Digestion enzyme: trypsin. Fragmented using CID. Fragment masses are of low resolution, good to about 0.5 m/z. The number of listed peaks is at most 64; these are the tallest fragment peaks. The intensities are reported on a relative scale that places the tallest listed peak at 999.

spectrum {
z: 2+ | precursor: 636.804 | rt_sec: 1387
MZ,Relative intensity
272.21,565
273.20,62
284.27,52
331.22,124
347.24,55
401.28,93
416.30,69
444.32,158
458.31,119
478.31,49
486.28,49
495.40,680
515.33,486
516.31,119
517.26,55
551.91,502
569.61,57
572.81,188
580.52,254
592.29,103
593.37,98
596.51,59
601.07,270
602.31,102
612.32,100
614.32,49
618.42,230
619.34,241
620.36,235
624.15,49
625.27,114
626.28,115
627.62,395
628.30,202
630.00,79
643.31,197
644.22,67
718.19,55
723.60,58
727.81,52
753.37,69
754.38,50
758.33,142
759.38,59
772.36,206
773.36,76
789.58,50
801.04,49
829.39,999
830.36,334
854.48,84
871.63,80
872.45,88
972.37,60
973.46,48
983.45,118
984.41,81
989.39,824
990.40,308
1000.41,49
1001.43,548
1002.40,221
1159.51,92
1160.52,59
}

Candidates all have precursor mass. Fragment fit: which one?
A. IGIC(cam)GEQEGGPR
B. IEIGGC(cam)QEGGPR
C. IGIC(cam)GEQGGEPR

C = IGIC(cam)GEQGGEPR.

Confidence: secure, 99%
Identified fragments:
- y2, 272.21
- b3, 284.27
- y3, 401.28
- a4, 416.30
- b4, 444.32
- y4, 458.31
- y9^2+, 495.40
- y5, 515.33
- y5 isotope, 516.31
- y10^2+, 551.91
- y11^2+, 580.52
- b6-H2O, 612.32
- y6-H2O, 625.27
- y6-NH3, 626.28
- precursor-H2O^2+, 627.62
- y6, 643.31
- y6 isotope, 644.22
- b7, 758.33
- b7 isotope, 759.38
- y7, 772.36
- y7 isotope, 773.36
- y8, 829.39
- y8 isotope, 830.36
- b9-H2O, 854.48
- b9, 872.45
- y9-NH3, 972.37
- b10-H2O, 983.45
- y9, 989.39
- y9 isotope, 990.40
- b10, 1001.43
- b10 isotope, 1002.40
- y11, 1159.51
- y11 isotope, 1160.52